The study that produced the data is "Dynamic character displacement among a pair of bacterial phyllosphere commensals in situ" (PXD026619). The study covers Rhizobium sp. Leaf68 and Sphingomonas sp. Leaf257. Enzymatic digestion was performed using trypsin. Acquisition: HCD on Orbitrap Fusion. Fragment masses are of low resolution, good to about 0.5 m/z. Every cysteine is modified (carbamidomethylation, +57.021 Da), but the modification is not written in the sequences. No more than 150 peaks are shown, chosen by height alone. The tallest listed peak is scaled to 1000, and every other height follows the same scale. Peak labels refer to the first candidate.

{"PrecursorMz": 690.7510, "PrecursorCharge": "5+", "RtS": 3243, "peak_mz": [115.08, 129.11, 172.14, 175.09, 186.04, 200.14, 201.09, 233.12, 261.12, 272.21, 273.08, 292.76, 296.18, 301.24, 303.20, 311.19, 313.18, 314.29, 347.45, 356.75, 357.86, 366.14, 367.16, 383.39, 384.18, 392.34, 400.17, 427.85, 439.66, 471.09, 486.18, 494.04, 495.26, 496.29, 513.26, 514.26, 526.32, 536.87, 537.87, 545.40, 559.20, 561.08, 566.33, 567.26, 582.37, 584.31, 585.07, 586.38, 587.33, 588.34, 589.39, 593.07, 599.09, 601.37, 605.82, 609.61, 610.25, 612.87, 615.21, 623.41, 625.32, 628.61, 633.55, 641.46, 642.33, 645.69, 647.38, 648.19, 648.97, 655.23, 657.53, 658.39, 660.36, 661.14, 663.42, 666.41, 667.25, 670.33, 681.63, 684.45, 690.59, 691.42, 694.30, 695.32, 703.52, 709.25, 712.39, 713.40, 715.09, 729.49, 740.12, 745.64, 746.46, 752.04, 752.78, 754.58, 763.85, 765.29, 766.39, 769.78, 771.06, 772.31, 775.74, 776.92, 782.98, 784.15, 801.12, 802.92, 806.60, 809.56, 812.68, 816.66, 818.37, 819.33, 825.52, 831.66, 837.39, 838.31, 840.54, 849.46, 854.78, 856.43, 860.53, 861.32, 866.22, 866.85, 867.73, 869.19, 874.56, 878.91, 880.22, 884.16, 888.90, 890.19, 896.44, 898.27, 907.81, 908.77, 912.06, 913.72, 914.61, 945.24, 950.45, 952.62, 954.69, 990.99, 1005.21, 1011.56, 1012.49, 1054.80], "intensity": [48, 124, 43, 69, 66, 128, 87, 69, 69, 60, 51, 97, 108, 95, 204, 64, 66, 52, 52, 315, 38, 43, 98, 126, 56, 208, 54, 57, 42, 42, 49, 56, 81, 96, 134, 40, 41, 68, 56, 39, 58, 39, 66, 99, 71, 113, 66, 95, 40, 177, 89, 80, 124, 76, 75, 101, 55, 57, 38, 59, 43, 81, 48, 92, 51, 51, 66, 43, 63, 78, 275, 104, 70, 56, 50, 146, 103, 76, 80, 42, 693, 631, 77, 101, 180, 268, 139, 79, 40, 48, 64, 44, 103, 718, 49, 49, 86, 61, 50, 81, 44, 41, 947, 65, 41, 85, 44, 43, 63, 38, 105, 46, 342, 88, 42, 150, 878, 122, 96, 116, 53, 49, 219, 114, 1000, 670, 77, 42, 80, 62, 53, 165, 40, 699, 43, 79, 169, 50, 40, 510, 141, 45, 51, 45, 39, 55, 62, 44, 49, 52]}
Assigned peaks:
m/z 175.09: y1
m/z 303.20: y2
m/z 588.34: y5
m/z 657.53: y12(2+)
m/z 849.46: y15(2+)
m/z 913.72: y16(2+)
m/z 609.61: y16(3+)
m/z 752.04: y20(3+)
m/z 818.37: y22(3+)
m/z 866.22: y24(3+)
m/z 890.19: y25(3+)
m/z 200.14: b2
m/z 313.18: b3
m/z 513.26: b5
m/z 584.31: b6
m/z 712.39: b7
m/z 356.75: b7(2+)
m/z 296.18: b3-NH3
m/z 495.26: b5-H2O
m/z 496.29: b5-NH3
m/z 566.33: b6-H2O
m/z 567.26: b6-NH3
m/z 695.32: b7-NH3
m/z 172.14: a2
m/z 775.74: y21(3+) or b16-H2O(2+)
m/z 837.39: y23(3+) or b9-NH3
m/z 589.39: y5 M+1
m/z 713.40: b7 M+1
Best candidate: QALAEAQAASGQAQQNGQRLDQLGGRVDGVEQR
Confidence: 0.99
Formula: C139H233N51O52
Calculated monoisotopic mass: 3448.7156 Da
Precursor error: +0.9 ppm
Matched intensity: 42%
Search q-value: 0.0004
Protein: Lipoprotein (N4G62_18015, A0ABU5LVH3)
Location: 57-89
Precursor neutral mass: 3448.719 Da